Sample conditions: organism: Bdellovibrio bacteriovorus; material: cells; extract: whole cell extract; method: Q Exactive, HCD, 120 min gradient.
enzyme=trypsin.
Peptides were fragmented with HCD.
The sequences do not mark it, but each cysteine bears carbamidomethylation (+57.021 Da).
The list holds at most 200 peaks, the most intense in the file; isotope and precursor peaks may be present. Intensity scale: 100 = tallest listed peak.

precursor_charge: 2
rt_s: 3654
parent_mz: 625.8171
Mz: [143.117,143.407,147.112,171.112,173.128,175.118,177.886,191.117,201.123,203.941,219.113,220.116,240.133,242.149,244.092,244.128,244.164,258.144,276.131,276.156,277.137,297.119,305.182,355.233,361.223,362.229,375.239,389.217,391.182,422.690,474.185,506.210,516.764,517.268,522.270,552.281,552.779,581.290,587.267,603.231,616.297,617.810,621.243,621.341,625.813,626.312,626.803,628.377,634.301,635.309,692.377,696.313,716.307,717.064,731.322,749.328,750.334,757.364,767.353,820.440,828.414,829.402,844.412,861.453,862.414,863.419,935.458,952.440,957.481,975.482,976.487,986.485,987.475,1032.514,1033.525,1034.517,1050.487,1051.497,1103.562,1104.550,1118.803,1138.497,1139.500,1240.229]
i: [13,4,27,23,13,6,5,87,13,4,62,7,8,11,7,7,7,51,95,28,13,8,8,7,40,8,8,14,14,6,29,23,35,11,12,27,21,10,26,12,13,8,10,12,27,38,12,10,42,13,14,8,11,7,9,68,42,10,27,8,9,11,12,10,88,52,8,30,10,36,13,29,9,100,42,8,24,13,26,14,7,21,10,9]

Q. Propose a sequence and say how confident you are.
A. FAGLIDKDDEK
Probability: 0.99

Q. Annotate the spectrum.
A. 147.112 [y1], 191.117 [a2], 219.113 [b2], 220.116 [b2 M+1], 242.149 [int. AGL], 244.128 [int. DK], 258.144 [y2-H2O], 276.131 [b3], 276.156 [y2], 355.233 [int. AGLI], 361.223 [a4], 362.229 [a4 M+1], 389.217 [b4], 391.182 [y3], 474.185 [int. DKDD], 506.210 [y4], 516.764 [y9(2+)], 517.268 [y9(2+) M+1], 552.281 [y10(2+)], 552.779 [y10(2+) M+1], 616.297 [y5-H2O], 625.813 [p(2+)], 626.312 [p(2+) M+1], 634.301 [y5], 635.309 [y5 M+1], 731.322 [y6-H2O], 749.328 [y6], 750.334 [y6 M+1], 844.412 [y7-H2O], 862.414 [y7], 863.419 [y7 M+1], 957.481 [b9-H2O], 975.482 [b9], 976.487 [b9 M+1], 1032.514 [y9], 1033.525 [y9 M+1], 1103.562 [y10]
Apparently also in the isolation window: IGEGQADFESAK (2+), giving 171.112 [b2], 305.182 [y3], 581.290 [y5], 767.353 [y7], 952.440 [y9], 1138.497 [y11]